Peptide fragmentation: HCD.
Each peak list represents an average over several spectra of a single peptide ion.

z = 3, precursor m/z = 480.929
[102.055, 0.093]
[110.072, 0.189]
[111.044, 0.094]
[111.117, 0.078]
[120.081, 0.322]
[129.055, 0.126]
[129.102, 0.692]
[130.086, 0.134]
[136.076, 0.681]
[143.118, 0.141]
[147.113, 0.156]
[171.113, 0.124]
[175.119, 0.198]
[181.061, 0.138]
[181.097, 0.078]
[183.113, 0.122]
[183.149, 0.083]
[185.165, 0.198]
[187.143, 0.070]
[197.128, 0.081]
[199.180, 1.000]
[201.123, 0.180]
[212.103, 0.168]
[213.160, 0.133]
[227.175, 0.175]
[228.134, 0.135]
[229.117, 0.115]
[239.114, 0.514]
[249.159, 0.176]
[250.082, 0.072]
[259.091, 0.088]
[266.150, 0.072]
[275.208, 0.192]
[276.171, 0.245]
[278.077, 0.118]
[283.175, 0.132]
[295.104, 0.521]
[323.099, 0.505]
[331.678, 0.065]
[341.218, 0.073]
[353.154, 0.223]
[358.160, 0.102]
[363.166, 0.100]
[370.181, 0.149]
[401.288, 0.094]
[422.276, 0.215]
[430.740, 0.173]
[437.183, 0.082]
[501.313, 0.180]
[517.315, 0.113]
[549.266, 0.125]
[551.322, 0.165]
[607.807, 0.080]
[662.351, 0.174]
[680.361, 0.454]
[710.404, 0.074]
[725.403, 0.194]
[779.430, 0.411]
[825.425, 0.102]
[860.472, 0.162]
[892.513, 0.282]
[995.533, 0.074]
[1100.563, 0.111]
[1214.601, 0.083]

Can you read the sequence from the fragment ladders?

With m/z 480.929 and charge 3+, the precursor has a neutral mass of 1439.765 Da.

From a start of water plus a proton (19.018), the y ions read from the C-terminal end:
y1 147.113: +128.095 = K
y2 275.208: +128.095 = K
y3 422.276: +147.068 = F
y4 551.322: +129.046 = E
y5 680.361: +129.039 = E
y6 779.430: +99.069 = V
y7 892.513: +113.083 = L/I
y8 1100.563: +208.050 = Y(+44.99)
y9 1214.601: +114.038 = N
Last y ion to MH+: 226.17 = a mass that would fit L/I + L/I

Start at 1.007 (a proton) and follow the b series from the N-terminus:
b2 227.175: +226.168 = a mass that would fit L/I + L/I
b3 341.218: +114.043 = N
b4 549.266: +208.048 = Y(+44.99)
b5 662.351: +113.085 = L/I

That gives [226.168]NY(no2)LVEEFKK; these steps do not settle the rest. Read L as L or I.

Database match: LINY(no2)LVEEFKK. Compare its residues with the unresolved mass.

226.168: LI, 226.168 by calculation
Calculated mass 1439.766 Da; observed 1439.765 Da.

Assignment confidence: 99%
Explained peaks:
- imm. E, 102.055
- imm. F, 120.081
- y1-H2O, 129.102
- y1-NH3, 130.086
- imm. Y, 136.076
- y1, 147.113
- internal-LV-CO, 185.165
- a2, 199.180
- internal-VE-CO, 201.123
- internal-LV, 213.160
- b2, 227.175
- internal-IN, 228.134
- internal-VE, 229.117
- internal-EE, 259.091
- y2, 275.208
- internal-FK, 276.171
- internal-NY(no2)-CO, 295.104
- internal-NY(no2), 323.099
- y5-H2O^2, 331.678
- b3, 341.218
- internal-VEE, 358.160
- y3, 422.276
- b4, 549.266
- y4, 551.322
- y9^2, 607.807
- b5, 662.351
- y5, 680.361
- y6, 779.430
- y7, 892.513
- y8, 1100.563
- y9, 1214.601